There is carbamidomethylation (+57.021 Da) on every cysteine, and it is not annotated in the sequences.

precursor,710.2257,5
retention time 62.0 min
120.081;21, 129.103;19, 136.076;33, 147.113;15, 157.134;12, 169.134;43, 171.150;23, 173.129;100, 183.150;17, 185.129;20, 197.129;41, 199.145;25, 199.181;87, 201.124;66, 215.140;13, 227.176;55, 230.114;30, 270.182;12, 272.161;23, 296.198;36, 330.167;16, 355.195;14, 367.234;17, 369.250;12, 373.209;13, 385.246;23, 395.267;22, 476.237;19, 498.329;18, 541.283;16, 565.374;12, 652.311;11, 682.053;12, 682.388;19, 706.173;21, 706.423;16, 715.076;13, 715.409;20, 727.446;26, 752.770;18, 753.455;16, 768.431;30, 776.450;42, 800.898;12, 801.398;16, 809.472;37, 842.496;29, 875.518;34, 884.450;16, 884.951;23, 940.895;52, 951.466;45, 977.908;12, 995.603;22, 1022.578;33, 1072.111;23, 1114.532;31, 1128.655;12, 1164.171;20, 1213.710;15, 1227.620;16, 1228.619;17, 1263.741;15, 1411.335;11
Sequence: ILSAITQPVVVVAIVGLYRTGKSYLM[Oxidation]NKLAGKK - 90%
Mods: oxidation on M26; Formula: C163H280N42O43S; Error: +5.2 ppm; Matched intensity: 72%; From protein: Guanylate-binding protein 2 (GBP2, P32456); Residues: 30-62; Species: Homo sapiens; Precursor neutral mass: 3546.092 Da; Stretches of unproven order: S3-A4, T6-Q7, P8-V9, G16-K32
Assignments:
129.103  y1-H2O
136.076  Imm-Y
147.113  y1
157.134  internal AI-CO
169.134  internal PV-CO
171.150  internal VV-CO
173.129  internal LS-CO
185.129  internal AI
197.129  internal PV
199.145  internal VV
199.181  a2
201.124  internal LS
215.140  internal IT
227.176  b2
230.114  internal TQ
270.182  internal VVA
272.161  internal LSA
296.198  b3-H2O
367.234  b4-H2O
369.250  internal VVVA
373.209  internal SAIT
385.246  b4
395.267  internal PVVV
498.329  b5
565.374  internal PVVVVA
682.053  y18³⁺
682.388  y18³⁺ 13C
715.076  y19³⁺
715.409  y19³⁺ 13C
752.770  y20³⁺
776.450  y21³⁺
809.472  y22³⁺
842.496  y23³⁺
875.518  y24³⁺
940.895  y26³⁺
1022.578  y18²⁺
1072.111  y19²⁺
1128.655  y20²⁺
1164.171  y21²⁺
1213.710  y22²⁺

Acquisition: The sample was sourced from Homo sapiens. The protease here was trypsin. The data were collected using HCD fragmentation.